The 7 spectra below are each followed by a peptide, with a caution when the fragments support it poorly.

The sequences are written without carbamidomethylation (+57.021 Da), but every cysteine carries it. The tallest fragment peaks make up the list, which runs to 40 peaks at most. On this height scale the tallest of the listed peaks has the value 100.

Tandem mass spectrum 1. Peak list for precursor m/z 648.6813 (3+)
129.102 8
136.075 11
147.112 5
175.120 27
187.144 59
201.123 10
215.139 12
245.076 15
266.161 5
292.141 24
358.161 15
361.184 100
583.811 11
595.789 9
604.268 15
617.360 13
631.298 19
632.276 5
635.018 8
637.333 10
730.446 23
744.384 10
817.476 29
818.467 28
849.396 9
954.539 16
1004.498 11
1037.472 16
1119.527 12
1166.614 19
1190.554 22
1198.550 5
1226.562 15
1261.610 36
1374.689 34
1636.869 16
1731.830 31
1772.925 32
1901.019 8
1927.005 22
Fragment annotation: -
Assignment: unassigned

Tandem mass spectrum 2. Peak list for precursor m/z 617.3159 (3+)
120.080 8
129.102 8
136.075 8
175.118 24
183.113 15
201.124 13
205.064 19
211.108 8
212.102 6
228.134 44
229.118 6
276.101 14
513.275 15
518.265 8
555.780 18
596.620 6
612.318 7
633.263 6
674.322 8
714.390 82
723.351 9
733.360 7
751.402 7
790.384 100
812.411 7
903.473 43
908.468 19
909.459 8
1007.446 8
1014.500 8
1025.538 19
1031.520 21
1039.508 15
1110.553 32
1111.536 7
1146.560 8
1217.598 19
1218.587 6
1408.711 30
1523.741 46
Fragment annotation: 175.118 (y1 +R) | 518.265 (y6) | 714.390 (y8 +PV) | 908.468 (y10 +GH) | 1039.508 (y11 +M) | 1110.553 (y12 +A) | 555.780 (y12^2+) | 612.318 (y13^2+ +I) | 1408.711 (y16 +GGA) | 1523.741 (y17 +N[Deamidated]) | 228.134 (b2 +LN) | 211.108 (b2-17)
Assignment: LNVN[Deamidated]GGAIAMGHPVGASGAR
Match confidence: 0.90
Alternatives: none found
Backbone bonds with an ion: 10 of 19

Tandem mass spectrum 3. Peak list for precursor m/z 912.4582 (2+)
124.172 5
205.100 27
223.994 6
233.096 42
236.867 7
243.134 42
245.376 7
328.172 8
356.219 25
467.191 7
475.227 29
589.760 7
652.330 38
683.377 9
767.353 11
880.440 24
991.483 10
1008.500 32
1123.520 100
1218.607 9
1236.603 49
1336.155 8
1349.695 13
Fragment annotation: 652.330 (y6) | 767.353 (y7 +D) | 880.440 (y8 +L) | 1008.500 (y9 +Q) | 1123.520 (y10 +N[Deamidated]) | 1236.603 (y11 +L) | 1349.695 (y12 +L) | 233.096 (b2 +TM) | 475.227 (b4 +LE) | 991.483 (y9-17) | 1218.607 (y11-18) | 328.172 (b3-18) | 683.377 (b6-18) | 205.100 (a2) | 243.134 (internal-LE) | 356.219 (internal-LEL)
Assignment: TMLELLN[Deamidated]QLDGFEATK
Match confidence: 0.99
Alternatives: none found
Backbone bonds with an ion: 8 of 15

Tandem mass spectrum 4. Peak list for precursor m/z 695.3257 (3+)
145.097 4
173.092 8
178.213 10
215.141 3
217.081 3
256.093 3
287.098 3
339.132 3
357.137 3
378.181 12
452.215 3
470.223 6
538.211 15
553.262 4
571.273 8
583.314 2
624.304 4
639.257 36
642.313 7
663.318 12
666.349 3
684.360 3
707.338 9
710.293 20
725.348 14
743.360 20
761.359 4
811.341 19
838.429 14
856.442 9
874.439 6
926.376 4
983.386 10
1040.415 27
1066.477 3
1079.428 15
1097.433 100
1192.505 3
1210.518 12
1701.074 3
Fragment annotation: 378.181 (y3 +CAK) | 538.211 (y4 +C) | 639.257 (y5 +T) | 710.293 (y6 +A) | 811.341 (y7 +T) | 926.376 (y8 +D) | 983.386 (y9 +G) | 1040.415 (y10 +G) | 1097.433 (y11 +G) | 1210.518 (y12 +I) | 173.092 (b2 +AT) | 761.359 (b8) | 874.439 (b9 +I) | 1079.428 (y11-18) | 1192.505 (y12-18) | 642.313 (b7-18) | 743.360 (b8-18) | 856.442 (b9-18) | 145.097 (a2) | 215.141 (internal-TI) | 217.081 (internal-TN[Deamidated]) | 287.098 (internal-GGGD)
Assignment: ATTN[Deamidated]GTITIIGGGDTATCCAK
Match confidence: 0.90
Alternatives: none found
Backbone bonds with an ion: 12 of 20

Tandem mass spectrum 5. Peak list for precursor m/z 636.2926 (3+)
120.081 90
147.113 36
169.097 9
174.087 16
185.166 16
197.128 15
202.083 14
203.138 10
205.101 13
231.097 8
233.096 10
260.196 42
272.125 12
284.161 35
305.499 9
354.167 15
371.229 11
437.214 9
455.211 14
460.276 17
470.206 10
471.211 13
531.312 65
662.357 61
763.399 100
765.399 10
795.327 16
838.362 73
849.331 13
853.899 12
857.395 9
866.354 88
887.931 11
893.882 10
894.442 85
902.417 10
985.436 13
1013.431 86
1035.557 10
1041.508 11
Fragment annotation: 147.113 (y1 +K) | 260.196 (y2 +I) | 460.276 (y4 +AE) | 531.312 (y5 +A) | 662.357 (y6 +M) | 763.399 (y7 +T) | 894.442 (y8 +M) | 1041.508 (y9 +F) | 202.083 (b2 +NS) | 795.327 (b7) | 866.354 (b8 +A) | 1013.431 (b9 +F) | 371.229 (y3-18) | 849.331 (b8-17) | 174.087 (a2) | 838.362 (a8) | 985.436 (a9) | 205.101 (internal-MT-28) | 233.096 (internal-MT) | 272.125 (internal-AAE) | 120.081 (imm. F)
Assignment: NSTNVEQAFMTMAAEIK, carrying a sodium ion in place of a proton (+21.982 Da) at an undetermined site
Match confidence: 0.90
Alternatives: none found

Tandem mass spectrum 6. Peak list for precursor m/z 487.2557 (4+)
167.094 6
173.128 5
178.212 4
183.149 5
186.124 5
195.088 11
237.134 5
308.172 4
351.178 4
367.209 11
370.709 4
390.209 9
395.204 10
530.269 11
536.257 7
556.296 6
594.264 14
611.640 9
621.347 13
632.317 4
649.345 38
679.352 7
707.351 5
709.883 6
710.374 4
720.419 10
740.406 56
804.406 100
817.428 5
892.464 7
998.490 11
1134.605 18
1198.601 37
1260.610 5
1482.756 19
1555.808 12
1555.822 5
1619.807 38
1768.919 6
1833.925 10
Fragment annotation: 390.209 (y4) | 594.264 (y6 +GM[Oxidation]) | 707.351 (y7 +I) | 804.406 (y8 +P) | 998.490 (y10 +GH) | 556.296 (y11^2+ +L) | 1198.601 (y12 +S) | 1482.756 (y16) | 1619.807 (y17 +H) | 649.345 (b7) | 530.269 (y6-64) | 740.406 (y8-64) | 1134.605 (y12-64) | 1555.808 (y17-64) | 632.317 (b7-17) | 817.428 (b9-18) | 186.124 (a2) | 621.347 (a7) | 167.094 (internal-HG-28) | 195.088 (internal-HG) | 308.172 (internal-IHG) | 395.204 (internal-SLGH)
Assignment: VNIHGGAVSLGHPIGM[Oxidation]SGAR
Match confidence: 0.75
Alternatives: INVHGGAVSLGHPIGM[Oxidation]SGAR (confidence 0.15)

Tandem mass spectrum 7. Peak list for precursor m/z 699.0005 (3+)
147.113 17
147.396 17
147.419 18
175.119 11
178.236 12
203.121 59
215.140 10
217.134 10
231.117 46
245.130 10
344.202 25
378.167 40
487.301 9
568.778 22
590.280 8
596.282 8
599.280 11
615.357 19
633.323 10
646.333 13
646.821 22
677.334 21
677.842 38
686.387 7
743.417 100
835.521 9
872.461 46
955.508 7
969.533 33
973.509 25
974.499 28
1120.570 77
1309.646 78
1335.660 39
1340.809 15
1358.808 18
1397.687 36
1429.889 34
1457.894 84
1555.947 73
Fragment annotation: 175.119 (y1 +R) | 487.301 (y4 +QAL) | 615.357 (y5 +Q) | 743.417 (y7 +GA) | 872.461 (y8 +E) | 973.509 (y9 +T) | 231.117 (b2 +MV) | 344.202 (b3 +I) | 203.121 (a2) | 677.334 (parent-64^3+)
Assignment: MVILDEADSM[Oxidation]TEGAQQALR picked at isotope +1
Match confidence: 0.99
Alternatives: none found
Backbone bonds with an ion: 8 of 18

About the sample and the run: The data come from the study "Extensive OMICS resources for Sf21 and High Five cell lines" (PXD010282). Organisms in this study: Spodoptera frugiperda and Trichoplusia ni. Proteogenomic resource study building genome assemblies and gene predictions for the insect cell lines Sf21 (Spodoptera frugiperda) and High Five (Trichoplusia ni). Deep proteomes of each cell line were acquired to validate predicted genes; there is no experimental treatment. Cell pellets lysed by sonication in RapiGest, reduced/alkylated, TCA precipitated, LysC/trypsin digested, HLB desalted, offline high-pH RP fractionation into 10 pooled fractions; nanoLC-MS/MS DDA HCD on Orbitrap Fusion Lumos. The peptides come from proteins digested with trypsin. Processing: isotope clusters collapsed and converted to charge 1; other peaks left as measured.